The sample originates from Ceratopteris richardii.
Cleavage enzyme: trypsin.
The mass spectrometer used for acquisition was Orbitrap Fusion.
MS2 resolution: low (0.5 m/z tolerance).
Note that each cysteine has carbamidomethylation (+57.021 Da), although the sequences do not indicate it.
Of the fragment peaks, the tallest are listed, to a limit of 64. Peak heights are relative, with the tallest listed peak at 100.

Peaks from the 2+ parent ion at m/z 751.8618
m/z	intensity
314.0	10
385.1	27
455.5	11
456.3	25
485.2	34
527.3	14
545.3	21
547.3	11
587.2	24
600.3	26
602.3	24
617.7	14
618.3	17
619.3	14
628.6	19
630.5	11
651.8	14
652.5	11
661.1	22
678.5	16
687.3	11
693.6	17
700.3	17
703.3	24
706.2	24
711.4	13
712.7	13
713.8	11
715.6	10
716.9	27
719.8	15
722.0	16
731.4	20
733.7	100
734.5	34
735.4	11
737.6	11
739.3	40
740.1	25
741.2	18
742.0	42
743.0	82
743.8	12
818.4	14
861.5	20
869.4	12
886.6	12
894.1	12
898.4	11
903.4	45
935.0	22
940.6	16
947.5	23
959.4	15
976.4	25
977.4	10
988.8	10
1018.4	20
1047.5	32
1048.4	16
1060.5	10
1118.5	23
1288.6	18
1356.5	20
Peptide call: (ac)-GTLAAADNM(ox)DPLQK
Est. probability: 99%
Error: +0.5 ppm
Share of listed intensity explained: 35%
Bond coverage: 7 of 13
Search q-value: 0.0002
Protein: isopentenyl-diphosphate Delta-isomerase (KP509_06G084900, A0A8T2UIG0)
Residues: 2-15
Neutral mass: 1501.709 Da
Ions assigned:
314.0	10	?
385.1	27	b4+
455.5	11	?
456.3	25	b5+
485.2	34	y4+
527.3	14	b6+
545.3	21	?
547.3	11	?
587.2	24	?
600.3	26	y5+
602.3	24	?
617.7	14	?
618.3	17	?
619.3	14	?
628.6	19	?
630.5	11	?
651.8	14	?
652.5	11	?
661.1	22	?
678.5	16	?
687.3	11	?
693.6	17	?
700.3	17	?
703.3	24	?
706.2	24	?
711.4	13	?
712.7	13	?
713.8	11	?
715.6	10	?
716.9	27	?
719.8	15	?
722.0	16	?
731.4	20	?
733.7	100	?
734.5	34	?
735.4	11	?
737.6	11	?
739.3	40	b8-NH3+
740.1	25	?
741.2	18	?
742.0	42	?
743.0	82	precursor-H2O++
743.8	12	?
818.4	14	?
861.5	20	y7+
869.4	12	?
886.6	12	?
894.1	12	?
898.4	11	?
903.4	45	b9+
935.0	22	?
940.6	16	?
947.5	23	?
959.4	15	y8-NH3+
976.4	25	y8+
977.4	10	y8+ iso1
988.8	10	?
1018.4	20	b10+
1047.5	32	y9+
1048.4	16	y9+ iso1
1060.5	10	?
1118.5	23	y10+
1288.6	18	?
1356.5	20	b13+